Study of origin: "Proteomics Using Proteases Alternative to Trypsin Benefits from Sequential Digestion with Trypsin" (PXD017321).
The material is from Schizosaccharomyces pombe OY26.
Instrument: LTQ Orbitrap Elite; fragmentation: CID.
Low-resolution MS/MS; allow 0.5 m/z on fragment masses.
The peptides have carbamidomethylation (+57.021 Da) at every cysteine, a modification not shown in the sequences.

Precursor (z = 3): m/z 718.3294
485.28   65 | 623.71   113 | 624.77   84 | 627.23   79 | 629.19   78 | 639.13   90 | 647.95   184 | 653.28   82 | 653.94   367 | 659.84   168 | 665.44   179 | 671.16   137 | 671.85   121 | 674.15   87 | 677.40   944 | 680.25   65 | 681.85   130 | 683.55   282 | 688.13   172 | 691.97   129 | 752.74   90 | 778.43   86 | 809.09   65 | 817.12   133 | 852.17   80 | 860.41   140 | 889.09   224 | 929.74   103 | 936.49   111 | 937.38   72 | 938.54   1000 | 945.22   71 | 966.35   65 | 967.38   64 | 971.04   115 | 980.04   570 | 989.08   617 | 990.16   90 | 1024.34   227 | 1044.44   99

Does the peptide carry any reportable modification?
No, none.

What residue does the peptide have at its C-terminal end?
Serine, S.

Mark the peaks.
b12²⁺ = 623.71, b19³⁺ = 659.84, b20³⁺ = 683.55, b14²⁺ = 752.74, y8 = 778.43, b15²⁺ = 817.12, b16²⁺ = 860.41, b17²⁺ = 889.09, b18²⁺ = 938.54, b9 = 945.22, b19-H2O²⁺ = 980.04, b19²⁺ = 989.08, b20²⁺ = 1024.34, b10 = 1044.44

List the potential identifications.
DSTEPKASEVDSEEKSGVTAS
ID confidence: very strong